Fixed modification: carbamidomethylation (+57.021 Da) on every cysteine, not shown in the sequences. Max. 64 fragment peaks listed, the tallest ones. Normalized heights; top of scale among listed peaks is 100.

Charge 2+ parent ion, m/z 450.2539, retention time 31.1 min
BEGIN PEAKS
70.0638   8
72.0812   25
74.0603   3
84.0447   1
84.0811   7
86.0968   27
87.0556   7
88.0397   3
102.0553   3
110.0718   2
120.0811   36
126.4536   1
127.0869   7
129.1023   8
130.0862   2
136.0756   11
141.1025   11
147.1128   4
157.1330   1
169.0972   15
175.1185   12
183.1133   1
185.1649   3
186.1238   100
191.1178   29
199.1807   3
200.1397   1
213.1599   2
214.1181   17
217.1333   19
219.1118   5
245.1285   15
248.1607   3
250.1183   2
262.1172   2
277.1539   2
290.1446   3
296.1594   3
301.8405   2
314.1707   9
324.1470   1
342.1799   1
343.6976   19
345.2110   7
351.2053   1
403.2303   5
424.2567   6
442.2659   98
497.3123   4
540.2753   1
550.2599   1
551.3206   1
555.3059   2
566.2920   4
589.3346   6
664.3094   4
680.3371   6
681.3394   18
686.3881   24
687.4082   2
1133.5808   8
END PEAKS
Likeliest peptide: NVPFPPTK (prob. 99%)
Modifications: none
Calculated monoisotopic mass: 898.4913 Da
Error: +2.2 ppm
Cleavages seen: 6 of 7
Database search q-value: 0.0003
Protein match: Bilirubin oxidase (SMACR_07604, A0A8S9A408)
Organism: Sordaria macrospora
Peak identities: 147.1128 y1, 248.1607 y2, 345.2110 y3, 442.2659 y4, 589.3346 y5, 686.3881 y6, 343.6976 y6++, 214.1181 b2, 129.1023 y1-H2O, 130.0862 y1-NH3, 424.2567 y4-H2O, 87.0556 a1, 186.1238 a2, 217.1333 int. PF-CO, 245.1285 int. PF, 296.1594 int. PPT, 342.1799 int. PFP, 70.0638 immonium P, 72.0812 immonium V, 74.0603 immonium T, 84.0811 immonium K-NH3, 120.0811 immonium F

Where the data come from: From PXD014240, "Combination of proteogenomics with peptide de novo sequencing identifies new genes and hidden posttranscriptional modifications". Sample: Sordaria macrospora. Sample details: strain: R19027 (wild type); genotype: wild type; genome: PRJNA391581; material: mycelium; time: 7 days; medium: BMM liquid medium; method: trypsin digestion, pH 8. The digesting enzyme was trypsin.